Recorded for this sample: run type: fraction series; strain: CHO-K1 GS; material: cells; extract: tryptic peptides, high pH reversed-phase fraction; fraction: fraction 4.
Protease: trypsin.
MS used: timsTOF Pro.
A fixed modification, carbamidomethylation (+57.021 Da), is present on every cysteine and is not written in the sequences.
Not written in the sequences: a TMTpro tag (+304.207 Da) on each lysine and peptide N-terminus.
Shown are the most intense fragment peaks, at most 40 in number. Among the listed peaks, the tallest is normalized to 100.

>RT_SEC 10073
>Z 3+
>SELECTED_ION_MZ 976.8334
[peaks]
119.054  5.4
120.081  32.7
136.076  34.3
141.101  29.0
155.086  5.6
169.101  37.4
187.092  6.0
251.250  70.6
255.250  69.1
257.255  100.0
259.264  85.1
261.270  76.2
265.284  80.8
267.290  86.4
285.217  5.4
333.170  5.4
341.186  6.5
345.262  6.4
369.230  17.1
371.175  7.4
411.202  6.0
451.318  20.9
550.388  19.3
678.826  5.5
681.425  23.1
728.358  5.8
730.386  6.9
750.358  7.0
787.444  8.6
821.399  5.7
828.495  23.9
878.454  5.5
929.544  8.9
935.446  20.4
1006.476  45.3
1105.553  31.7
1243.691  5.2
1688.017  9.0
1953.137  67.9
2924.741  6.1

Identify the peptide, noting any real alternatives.
MGPCAGGAVYSPALTDFTFMVK
Estimated confidence: 99%
Alternative assignments: none close

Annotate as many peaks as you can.
120.081 (imm F), 136.076 (imm Y), 451.318 (y1+), 550.388 (y2+), 681.425 (y3+), 730.386 (y10-NH3++), 750.358 (b4+), 787.444 (y11++), 821.399 (b5+), 828.495 (y4+), 929.544 (y5+), 935.446 (b7+), 1006.476 (b8+), 1105.553 (b9+)

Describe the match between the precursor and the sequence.
The m/z should be 976.8366 in theory, so the error is -3.3 ppm.

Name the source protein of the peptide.
Propionyl-CoA carboxylase beta chain, mitochondrial (Pccb, A0A8C2LTG5), residues 197 to 218; the same sequence is also encoded elsewhere (other genes: 2).

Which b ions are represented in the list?
b4, b5, b7, b8 and b9.